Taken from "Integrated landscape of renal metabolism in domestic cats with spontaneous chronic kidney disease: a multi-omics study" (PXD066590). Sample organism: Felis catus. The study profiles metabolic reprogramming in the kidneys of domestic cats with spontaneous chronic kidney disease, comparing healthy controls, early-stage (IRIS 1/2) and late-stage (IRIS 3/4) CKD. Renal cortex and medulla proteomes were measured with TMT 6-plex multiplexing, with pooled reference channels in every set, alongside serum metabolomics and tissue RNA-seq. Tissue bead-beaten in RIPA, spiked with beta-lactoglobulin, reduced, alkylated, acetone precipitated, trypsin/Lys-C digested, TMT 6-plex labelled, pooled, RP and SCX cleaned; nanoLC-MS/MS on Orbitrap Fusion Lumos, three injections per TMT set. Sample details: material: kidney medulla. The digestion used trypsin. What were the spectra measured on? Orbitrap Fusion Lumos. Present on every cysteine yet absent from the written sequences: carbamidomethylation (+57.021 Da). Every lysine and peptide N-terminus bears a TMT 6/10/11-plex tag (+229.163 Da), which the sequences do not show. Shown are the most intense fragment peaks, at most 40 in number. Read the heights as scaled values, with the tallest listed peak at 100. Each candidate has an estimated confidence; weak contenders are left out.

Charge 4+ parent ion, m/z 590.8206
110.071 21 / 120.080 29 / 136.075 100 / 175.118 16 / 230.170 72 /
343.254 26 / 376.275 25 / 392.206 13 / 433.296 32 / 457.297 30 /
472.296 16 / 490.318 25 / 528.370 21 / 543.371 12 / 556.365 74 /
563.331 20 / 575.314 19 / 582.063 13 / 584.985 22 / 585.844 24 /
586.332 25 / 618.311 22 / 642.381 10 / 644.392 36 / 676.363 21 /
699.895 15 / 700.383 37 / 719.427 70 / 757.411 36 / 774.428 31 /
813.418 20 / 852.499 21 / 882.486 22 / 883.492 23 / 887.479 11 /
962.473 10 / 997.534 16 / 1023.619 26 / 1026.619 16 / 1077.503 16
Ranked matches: {"LENNFDDIKHTTLGER": "99%"}
Modifications: only the fixed ones | Chemical formula: C97[13C]8H168N26[15N]2O33 | Calculated monoisotopic mass: 2359.2538 Da | Error: -0.2 ppm | Share of listed intensity explained: 41% | Bonds covered: 12 of 15 | From protein: Dihydropyrimidine dehydrogenase [NADP(+)] (DPYD, A0ABI7YEE6) | Position in protein: 55-70
Interpreted peaks: {"230.170": "whole tag", "700.383": "b4", "757.411": "y11²⁺", "774.428": "b9²⁺", "120.080": "immonium F", "343.254": "b1", "586.332": "b3", "585.844": "y8²⁺", "110.071": "immonium H", "676.363": "y6", "813.418": "y7", "575.314": "y5", "1077.503": "b7", "175.118": "y1", "472.296": "b2", "699.895": "y10²⁺", "962.473": "b6", "642.381": "y9²⁺"}